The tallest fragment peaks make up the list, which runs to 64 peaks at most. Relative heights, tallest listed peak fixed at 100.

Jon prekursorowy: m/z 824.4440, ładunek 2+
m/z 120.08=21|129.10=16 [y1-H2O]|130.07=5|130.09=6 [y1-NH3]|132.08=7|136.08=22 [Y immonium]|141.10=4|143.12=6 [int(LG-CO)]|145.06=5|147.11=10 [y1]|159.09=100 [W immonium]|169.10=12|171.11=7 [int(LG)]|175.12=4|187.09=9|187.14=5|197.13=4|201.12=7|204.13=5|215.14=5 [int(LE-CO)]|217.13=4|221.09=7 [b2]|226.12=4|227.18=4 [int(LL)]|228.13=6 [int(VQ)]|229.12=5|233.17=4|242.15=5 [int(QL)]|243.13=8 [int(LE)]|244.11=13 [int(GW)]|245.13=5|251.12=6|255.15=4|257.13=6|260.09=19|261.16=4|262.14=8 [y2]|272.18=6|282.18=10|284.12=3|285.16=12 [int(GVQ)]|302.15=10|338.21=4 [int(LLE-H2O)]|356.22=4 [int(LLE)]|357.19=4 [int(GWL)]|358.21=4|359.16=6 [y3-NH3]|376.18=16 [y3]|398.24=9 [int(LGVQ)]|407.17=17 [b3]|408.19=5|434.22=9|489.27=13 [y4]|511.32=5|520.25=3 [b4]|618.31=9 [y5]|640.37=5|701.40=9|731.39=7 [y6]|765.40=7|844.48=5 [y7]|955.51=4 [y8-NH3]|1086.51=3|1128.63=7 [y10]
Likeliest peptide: YGWLGVQLLEINDK
Estimated confidence: secure, 99%
Mods: none
Precursor mass error: +4.0 ppm
Explained intensity: 60%
Protein: Trypsin domain/PDZ domain protein (TDE_2300, Q73KB9)
Location: 296-309
Protein's organism: Treponema denticola
Order not fixed by the main ion series: Y1-G2, G5-Q7

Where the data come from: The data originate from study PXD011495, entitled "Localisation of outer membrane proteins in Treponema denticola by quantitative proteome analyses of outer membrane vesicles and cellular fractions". The sample derives from Treponema denticola ATCC 35405. The sample: strain: ATCC 35405. Peptides were generated by digestion with trypsin. Fragmentation was carried out by HCD, with Q Exactive as the instrument.